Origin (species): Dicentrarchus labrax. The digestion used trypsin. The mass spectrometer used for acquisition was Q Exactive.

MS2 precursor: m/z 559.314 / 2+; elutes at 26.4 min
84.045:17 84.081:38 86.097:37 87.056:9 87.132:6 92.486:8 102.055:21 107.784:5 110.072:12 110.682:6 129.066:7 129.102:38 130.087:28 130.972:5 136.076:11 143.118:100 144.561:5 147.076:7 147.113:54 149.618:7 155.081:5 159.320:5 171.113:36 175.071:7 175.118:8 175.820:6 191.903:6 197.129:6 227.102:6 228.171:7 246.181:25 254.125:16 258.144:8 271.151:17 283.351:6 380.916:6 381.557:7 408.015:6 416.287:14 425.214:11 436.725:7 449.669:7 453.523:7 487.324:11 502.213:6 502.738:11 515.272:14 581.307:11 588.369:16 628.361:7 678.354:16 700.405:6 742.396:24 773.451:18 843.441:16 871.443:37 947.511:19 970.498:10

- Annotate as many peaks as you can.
  imm. Q-NH3 = 84.05, imm. K-NH3 = 84.08, imm. L/I = 86.10, int. AG = 129.07, y1-H2O = 129.10, y1-NH3 = 130.09, a2 = 143.12, int. SS-CO = 147.08, y1 = 147.11, b2 = 171.11, int. SS = 175.07, y2-H2O = 228.17, y2 = 246.18, b3 = 258.14, y4 = 416.29, y5 = 487.32, y6 = 588.37, y8 = 773.45, y10 = 947.51

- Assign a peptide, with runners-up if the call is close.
  AVSSGQTAGLVK
Match confidence: 99%
Not ruled out: none found